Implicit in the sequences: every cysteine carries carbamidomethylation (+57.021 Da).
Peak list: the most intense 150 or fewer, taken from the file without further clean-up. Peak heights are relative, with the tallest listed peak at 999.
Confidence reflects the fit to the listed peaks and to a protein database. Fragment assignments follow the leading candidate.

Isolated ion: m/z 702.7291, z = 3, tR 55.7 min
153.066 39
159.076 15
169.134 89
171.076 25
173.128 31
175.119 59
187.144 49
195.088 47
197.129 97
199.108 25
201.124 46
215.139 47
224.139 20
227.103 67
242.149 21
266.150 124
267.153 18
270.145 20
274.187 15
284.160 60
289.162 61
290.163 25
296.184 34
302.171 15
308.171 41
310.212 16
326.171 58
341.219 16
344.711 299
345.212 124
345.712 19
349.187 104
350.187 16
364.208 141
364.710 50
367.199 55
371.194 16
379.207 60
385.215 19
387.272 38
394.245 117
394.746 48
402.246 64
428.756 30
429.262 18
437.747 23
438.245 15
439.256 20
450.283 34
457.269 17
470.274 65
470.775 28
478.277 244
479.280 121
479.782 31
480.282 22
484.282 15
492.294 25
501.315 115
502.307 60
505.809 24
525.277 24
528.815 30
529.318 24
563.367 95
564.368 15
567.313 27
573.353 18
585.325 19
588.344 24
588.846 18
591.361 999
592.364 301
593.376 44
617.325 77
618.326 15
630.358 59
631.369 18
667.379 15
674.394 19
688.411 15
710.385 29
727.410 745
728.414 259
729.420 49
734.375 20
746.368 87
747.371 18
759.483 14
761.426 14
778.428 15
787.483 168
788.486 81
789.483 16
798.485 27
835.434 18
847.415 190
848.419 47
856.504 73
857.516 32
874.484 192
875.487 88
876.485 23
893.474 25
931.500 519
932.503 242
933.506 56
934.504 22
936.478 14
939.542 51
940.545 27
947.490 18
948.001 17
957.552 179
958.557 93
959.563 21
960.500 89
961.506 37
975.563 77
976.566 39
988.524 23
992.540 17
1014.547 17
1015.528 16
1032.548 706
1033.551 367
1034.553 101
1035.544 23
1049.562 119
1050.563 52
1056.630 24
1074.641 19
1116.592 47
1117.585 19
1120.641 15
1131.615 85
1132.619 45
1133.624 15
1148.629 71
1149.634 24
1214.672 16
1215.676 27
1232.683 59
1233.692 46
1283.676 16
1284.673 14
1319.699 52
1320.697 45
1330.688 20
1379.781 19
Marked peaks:
  175.119 y1
  289.162 y3
  402.246 y4
  501.315 y5
  630.358 y6
  727.410 y7
  364.208 y7²⁺
  874.484 y8
  437.747 y8²⁺
  931.500 y9
  1032.548 y10
  1131.615 y11
  1319.699 y13
  195.088 b2
  308.171 b3
  379.207 b4
  478.277 b5
  591.361 b6
  296.184 b6²⁺
  688.411 b7
  344.711 b7²⁺
  787.483 b8
  394.245 b8²⁺
  975.563 b10
  1074.641 b11
  588.344 b12²⁺
  1379.781 b14
  710.385 y7-NH3
  1015.528 y10-NH3
  573.353 b6-H2O
  856.504 b9-H2O
  428.756 b9-H2O²⁺
  957.552 b10-H2O
  1056.630 b11-H2O
  528.815 b11-H2O²⁺
  450.283 a5
  563.367 a6
  759.483 a8
  159.076 internal TG
  169.134 internal PV-CO
  173.128 internal TV-CO
  197.129 internal PV
  199.108 internal PE-CO
  201.124 internal TV
  227.103 internal PE
  242.149 internal GLA
  266.150 internal PVS-H2O
  284.160 internal PVS
  302.171 internal TVT
  310.212 internal VIP
  326.171 internal PEV
  341.219 internal GLAV
  439.256 internal PEVL
  585.325 internal PVSTVT
  267.153 internal PVS-H2O M+1
  290.163 y3 M+1
  345.212 b7²⁺ M+1
  345.712 b7²⁺ M+2
  364.710 y7²⁺ M+1
  394.746 b8²⁺ M+1
  429.262 b9-H2O²⁺ M+1
  438.245 y8²⁺ M+1
  479.280 b5 M+1
  480.282 b5 M+2
  529.318 b11-H2O²⁺ M+1
  564.368 a6 M+1
  588.846 b12²⁺ M+1
  592.364 b6 M+1
  728.414 y7 M+1
  729.420 y7 M+2
  788.486 b8 M+1
  789.483 b8 M+2
  875.487 y8 M+1
  876.485 y8 M+2
  932.503 y9 M+1
  933.506 y9 M+2
  934.504 y9 M+3
  958.557 b10-H2O M+1
  959.563 b10-H2O M+2
  976.566 b10 M+1
  1033.551 y10 M+1
  1034.553 y10 M+2
  1132.619 y11 M+1
  1133.624 y11 M+2
  1320.697 y13 M+1
Proposed peptides:
1) HGLAVIPVSTVTGFPEVLGGR [very high, 99%]
Mods: none
Chemical formula: C96H156N26O27
Precursor mass error: +1.0 ppm
Explained intensity: 79%
Cleavages seen: 17 of 20
From protein: Bifunctional purine biosynthesis protein PurH (purH, Q0RRJ4)
Species: Frankia alni
Order taken from the database: H1-G2, S9-T10
Looks chimeric with: LTLEIAHDVGVLTEDDIVR (3+), giving b2 215.139, y2 274.187, y3 387.272, b4 457.269, y5 617.325, y6 746.368, y7 847.415, b8 893.474, y8 960.500, b9 992.540, b10 1049.562, y10 1116.592, b11 1148.629, y12 1330.688

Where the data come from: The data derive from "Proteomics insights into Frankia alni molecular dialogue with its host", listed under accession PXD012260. The sample was obtained from Frankia alni ACN14a. Proteins were cut into peptides with trypsin. MS used: Q Exactive.